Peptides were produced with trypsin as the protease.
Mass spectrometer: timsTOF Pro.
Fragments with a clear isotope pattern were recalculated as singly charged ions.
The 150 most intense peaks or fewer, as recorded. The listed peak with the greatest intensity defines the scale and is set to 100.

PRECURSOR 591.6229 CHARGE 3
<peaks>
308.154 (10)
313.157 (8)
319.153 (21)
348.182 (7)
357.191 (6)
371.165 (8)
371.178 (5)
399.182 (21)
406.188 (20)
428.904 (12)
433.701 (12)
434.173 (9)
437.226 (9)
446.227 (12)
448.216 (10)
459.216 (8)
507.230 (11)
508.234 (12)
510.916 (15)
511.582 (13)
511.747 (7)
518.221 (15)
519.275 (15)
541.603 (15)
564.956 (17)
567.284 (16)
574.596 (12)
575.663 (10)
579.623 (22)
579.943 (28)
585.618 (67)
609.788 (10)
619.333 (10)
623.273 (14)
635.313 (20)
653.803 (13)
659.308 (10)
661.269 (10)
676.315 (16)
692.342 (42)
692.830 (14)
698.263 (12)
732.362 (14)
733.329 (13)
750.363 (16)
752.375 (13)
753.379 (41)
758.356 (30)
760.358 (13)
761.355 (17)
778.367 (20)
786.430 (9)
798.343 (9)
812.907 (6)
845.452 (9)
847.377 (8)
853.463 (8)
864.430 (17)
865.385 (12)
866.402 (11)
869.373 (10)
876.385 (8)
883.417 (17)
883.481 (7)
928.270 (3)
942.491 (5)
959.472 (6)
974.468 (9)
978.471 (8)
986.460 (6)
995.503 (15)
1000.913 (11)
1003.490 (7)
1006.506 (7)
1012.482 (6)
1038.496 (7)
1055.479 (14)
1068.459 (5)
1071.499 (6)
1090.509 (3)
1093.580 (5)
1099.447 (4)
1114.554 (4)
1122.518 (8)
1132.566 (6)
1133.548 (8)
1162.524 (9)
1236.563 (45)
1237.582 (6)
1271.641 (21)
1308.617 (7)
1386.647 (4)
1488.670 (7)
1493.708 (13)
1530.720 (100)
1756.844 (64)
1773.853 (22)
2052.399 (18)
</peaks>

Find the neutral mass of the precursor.
Mass (neutral) 1771.847 Da, computed as (m/z − 1.00728) × 3.

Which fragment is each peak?
406.188 -> y4; 519.275 -> y5; 753.379 -> y7; 995.503 -> y9; 1132.566 -> y10; 635.313 -> y11++; 692.342 -> y12++; 1530.720 -> y13; 510.916 -> y13+++; 778.367 -> b6; 446.227 -> b7++; 865.385 -> y8-NH3; 978.471 -> y9-NH3; 1114.554 -> y10-H2O; 760.358 -> b6-H2O; 437.226 -> b7-H2O++; 1090.509 -> b9-NH3; 1236.563 -> b10-H2O; 1237.582 -> b10-NH3; 1493.708 -> b13-H2O; 750.363 -> a6; 585.618 -> precursor-H2O+++

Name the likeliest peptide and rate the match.
EIFNHHLESFLSGDK
Chance of being right: 99%